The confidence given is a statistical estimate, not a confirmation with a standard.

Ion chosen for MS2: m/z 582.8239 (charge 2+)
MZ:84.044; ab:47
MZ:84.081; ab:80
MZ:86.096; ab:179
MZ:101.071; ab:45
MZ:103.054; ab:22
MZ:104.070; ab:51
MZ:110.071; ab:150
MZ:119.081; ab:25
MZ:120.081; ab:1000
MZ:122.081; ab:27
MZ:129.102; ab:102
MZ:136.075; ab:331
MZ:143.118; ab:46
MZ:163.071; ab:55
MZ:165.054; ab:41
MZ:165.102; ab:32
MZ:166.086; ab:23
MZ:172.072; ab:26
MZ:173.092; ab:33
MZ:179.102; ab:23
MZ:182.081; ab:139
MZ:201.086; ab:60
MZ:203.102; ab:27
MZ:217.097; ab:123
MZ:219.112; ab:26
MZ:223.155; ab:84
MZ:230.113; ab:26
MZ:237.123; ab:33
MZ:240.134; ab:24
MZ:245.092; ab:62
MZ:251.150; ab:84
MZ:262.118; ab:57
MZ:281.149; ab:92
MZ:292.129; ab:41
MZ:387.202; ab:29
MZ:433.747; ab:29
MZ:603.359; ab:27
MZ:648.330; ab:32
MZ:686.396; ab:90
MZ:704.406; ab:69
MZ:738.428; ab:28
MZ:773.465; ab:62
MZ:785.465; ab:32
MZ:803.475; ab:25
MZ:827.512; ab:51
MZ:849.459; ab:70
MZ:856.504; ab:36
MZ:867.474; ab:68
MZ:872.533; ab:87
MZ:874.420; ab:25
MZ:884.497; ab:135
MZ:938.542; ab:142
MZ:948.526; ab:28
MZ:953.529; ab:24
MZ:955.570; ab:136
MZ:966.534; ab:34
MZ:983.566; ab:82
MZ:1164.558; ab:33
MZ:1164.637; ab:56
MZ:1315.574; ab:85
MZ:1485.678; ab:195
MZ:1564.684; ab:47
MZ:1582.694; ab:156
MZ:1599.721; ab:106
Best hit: HIKLTYQVY (very likely, 90%)
Mods: none
Chemical formula: C56H85N13O14
Theoretical neutral mass: 1163.6339 Da
Explained intensity: 35%
Bonds covered: 3 of 8
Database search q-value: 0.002
Protein match: Adenine DNA glycosylase (MUTYH, Q9UIF7)
Precursor neutral mass: 1163.633 Da
Identified fragments:
MZ:84.044; ab:47; annotation:imm Q-17
MZ:84.081; ab:80; annotation:imm K-17
MZ:86.096; ab:179; annotation:imm L/I
MZ:101.071; ab:45; annotation:imm Q
MZ:103.054; ab:22; annotation:unknown
MZ:104.070; ab:51; annotation:unknown
MZ:110.071; ab:150; annotation:imm H
MZ:119.081; ab:25; annotation:unknown
MZ:120.081; ab:1000; annotation:unknown
MZ:122.081; ab:27; annotation:unknown
MZ:129.102; ab:102; annotation:unknown
MZ:136.075; ab:331; annotation:imm Y
MZ:143.118; ab:46; annotation:unknown
MZ:163.071; ab:55; annotation:unknown
MZ:165.054; ab:41; annotation:unknown
MZ:165.102; ab:32; annotation:unknown
MZ:166.086; ab:23; annotation:unknown
MZ:172.072; ab:26; annotation:unknown
MZ:173.092; ab:33; annotation:unknown
MZ:179.102; ab:23; annotation:unknown
MZ:182.081; ab:139; annotation:y1
MZ:201.086; ab:60; annotation:unknown
MZ:203.102; ab:27; annotation:unknown
MZ:217.097; ab:123; annotation:unknown
MZ:219.112; ab:26; annotation:unknown
MZ:223.155; ab:84; annotation:a2
MZ:230.113; ab:26; annotation:unknown
MZ:237.123; ab:33; annotation:unknown
MZ:240.134; ab:24; annotation:unknown
MZ:245.092; ab:62; annotation:unknown
MZ:251.150; ab:84; annotation:b2
MZ:262.118; ab:57; annotation:unknown
MZ:281.149; ab:92; annotation:y2
MZ:292.129; ab:41; annotation:unknown
MZ:387.202; ab:29; annotation:unknown
MZ:433.747; ab:29; annotation:b7-18^2+
MZ:603.359; ab:27; annotation:unknown
MZ:648.330; ab:32; annotation:unknown
MZ:686.396; ab:90; annotation:unknown
MZ:704.406; ab:69; annotation:unknown
MZ:738.428; ab:28; annotation:b6-18
MZ:773.465; ab:62; annotation:unknown
MZ:785.465; ab:32; annotation:unknown
MZ:803.475; ab:25; annotation:unknown
MZ:827.512; ab:51; annotation:unknown
MZ:849.459; ab:70; annotation:unknown
MZ:856.504; ab:36; annotation:a7
MZ:867.474; ab:68; annotation:b7-17
MZ:872.533; ab:87; annotation:unknown
MZ:874.420; ab:25; annotation:unknown
MZ:884.497; ab:135; annotation:b7
MZ:938.542; ab:142; annotation:unknown
MZ:948.526; ab:28; annotation:unknown
MZ:953.529; ab:24; annotation:unknown
MZ:955.570; ab:136; annotation:a8
MZ:966.534; ab:34; annotation:b8-17
MZ:983.566; ab:82; annotation:b8
MZ:1164.558; ab:33; annotation:unknown
MZ:1164.637; ab:56; annotation:parent
MZ:1315.574; ab:85; annotation:unknown
MZ:1485.678; ab:195; annotation:unknown
MZ:1564.684; ab:47; annotation:unknown
MZ:1582.694; ab:156; annotation:unknown
MZ:1599.721; ab:106; annotation:unknown

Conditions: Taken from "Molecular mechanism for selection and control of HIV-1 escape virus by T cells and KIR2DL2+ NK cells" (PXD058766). Species in the dataset: Homo sapiens and Human immunodeficiency virus 1. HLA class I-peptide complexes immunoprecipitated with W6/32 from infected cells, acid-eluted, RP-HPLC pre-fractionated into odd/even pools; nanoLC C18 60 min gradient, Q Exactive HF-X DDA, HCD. Measurement was carried out with no protease digestion.